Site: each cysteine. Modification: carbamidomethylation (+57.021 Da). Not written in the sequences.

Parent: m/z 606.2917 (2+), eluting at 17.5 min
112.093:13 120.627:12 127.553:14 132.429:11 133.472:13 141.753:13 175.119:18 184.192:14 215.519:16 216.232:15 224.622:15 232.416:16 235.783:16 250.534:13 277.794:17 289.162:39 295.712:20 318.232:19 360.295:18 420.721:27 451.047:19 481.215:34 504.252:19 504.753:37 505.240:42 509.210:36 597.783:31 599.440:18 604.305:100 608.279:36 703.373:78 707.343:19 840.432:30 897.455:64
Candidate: DAQGHVVSENR
Confidence in the match: 99%
Modifications: none
Molecular formula: C48H78N18O19
Precursor error: -0.2 ppm
Source protein: YD repeat protein (Fjoh_2667, A5FDH9)
Organism: Flavobacterium johnsoniae
Neutral mass: 1210.569 Da
Order not shown by the fragments: D1-Q3, S8-E9
Ion assignments: 175.119 y1, 289.162 y2, 505.240 y4, 604.305 y5, 703.373 y6, 840.432 y7, 420.721 y7^2, 897.455 y8, 509.210 b5, 608.279 b6, 707.343 b7, 504.252 y9-18^2, 481.215 a5, 597.783 parent-17^2

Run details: Organism(s): Flavobacterium johnsoniae UW101. Experimental condition: strain: UW101; extract: SDS-PAGE gel bands, trypsin digest. The peptides come from proteins digested with trypsin. Mass spectrometer: Orbitrap Fusion Lumos.